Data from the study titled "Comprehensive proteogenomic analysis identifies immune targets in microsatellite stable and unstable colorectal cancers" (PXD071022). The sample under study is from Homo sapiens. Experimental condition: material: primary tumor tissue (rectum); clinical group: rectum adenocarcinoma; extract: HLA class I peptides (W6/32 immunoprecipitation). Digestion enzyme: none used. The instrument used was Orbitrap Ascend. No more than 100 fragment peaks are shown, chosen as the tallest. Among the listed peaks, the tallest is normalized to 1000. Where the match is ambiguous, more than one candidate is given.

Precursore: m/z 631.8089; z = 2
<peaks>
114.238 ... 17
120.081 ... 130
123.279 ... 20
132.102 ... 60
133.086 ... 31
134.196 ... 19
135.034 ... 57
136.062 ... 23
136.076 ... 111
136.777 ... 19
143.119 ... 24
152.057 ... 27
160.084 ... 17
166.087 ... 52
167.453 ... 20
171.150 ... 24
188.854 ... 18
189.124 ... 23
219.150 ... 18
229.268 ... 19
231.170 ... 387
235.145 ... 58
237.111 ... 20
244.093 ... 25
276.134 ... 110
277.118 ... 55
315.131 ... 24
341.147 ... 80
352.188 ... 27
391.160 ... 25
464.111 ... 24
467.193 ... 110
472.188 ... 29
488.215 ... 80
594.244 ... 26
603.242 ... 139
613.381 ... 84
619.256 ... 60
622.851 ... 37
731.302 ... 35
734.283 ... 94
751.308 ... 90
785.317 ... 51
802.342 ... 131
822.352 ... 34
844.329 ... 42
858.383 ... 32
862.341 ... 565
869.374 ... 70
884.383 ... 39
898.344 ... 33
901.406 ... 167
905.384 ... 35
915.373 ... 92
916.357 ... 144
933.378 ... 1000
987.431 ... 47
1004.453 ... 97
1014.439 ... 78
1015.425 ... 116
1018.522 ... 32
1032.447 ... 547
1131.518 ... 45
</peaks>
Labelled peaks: y1+ +L 132.10 | y2+ +V 231.17 | b4+ 472.19 | b5+ +F 619.26 | b6+ +D 734.28 | b7+ +Q 862.34 | b8+ +A 933.38 | b9+ +V 1032.45 | b10+ +V 1131.52 | b7-H2O+ 844.33 | b8-H2O+ 915.37 | b8-NH3+ 916.36 | b9-H2O+ 1014.44 | b9-NH3+ 1015.43 | a8+ 905.38 | a9+ 1004.45 | internal DQ 244.09 | internal QF 276.13 | internal DQA 315.13 | internal PDQ 341.15 | internal DQF 391.16 | internal PDQF 488.22 | internal PDQFD 603.24 | internal PDQFDQ 731.30 | F immonium 120.08
Best candidate: MPDQFDQAVVL
Reliability: 98%
Molecular formula: C56H87N13O18S
Monoisotopic mass: 1261.6013 Da
Precursor mass error: +1.6 ppm
Matched intensity: 70%
From protein: Unconventional myosin-X (MYO10, Q9HD67)
Organism: Homo sapiens
Residues whose order the peaks leave open: M1-Q4